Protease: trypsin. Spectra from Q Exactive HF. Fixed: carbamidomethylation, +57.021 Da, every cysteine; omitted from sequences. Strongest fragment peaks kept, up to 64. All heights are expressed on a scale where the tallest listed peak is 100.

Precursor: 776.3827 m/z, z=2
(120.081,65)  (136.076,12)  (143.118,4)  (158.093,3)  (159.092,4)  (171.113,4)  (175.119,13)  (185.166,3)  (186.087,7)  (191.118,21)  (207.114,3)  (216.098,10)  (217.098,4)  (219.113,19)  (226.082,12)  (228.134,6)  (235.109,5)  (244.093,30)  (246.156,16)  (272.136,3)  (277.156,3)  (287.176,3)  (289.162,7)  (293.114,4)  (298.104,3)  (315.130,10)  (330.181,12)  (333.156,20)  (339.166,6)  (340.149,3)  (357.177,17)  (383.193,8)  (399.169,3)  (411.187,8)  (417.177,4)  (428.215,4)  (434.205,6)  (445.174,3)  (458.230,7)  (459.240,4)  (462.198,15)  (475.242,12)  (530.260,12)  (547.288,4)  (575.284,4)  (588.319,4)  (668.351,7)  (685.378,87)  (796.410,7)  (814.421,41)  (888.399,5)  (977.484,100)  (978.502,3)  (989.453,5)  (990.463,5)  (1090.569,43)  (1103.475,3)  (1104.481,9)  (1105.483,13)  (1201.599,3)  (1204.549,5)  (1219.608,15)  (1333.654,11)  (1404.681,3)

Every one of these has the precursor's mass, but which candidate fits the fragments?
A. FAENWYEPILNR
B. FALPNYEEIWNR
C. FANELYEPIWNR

(C)

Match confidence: near certain, 99%
Peaks accounted for:
mz,ion
175.119,y1+
289.162,y2+
475.242,y3+
588.319,y4+
685.378,y5+
814.421,y6+
977.484,y7+
1090.569,y8+
1219.608,y9+
1333.654,y10+
1404.681,y11+
219.113,b2+
333.156,b3+
462.198,b4+
575.284,b5+
158.093,y1-NH3+
272.136,y2-NH3+
668.351,y5-NH3+
796.410,y6-H2O+
1201.599,y9-H2O+
445.174,b4-NH3+
191.118,a2+
434.205,a4+
547.288,a5+
186.087,int(AN)
216.098,int(NE-CO)
226.082,int(NE-H2O)
244.093,int(NE)
277.156,int(LY)
293.114,int(YE)
315.130,int(ANE)
339.166,int(NEL-H2O)
357.177,int(NEL)
428.215,int(ANEL)
120.081,imm. F
136.076,imm. Y
159.092,imm. W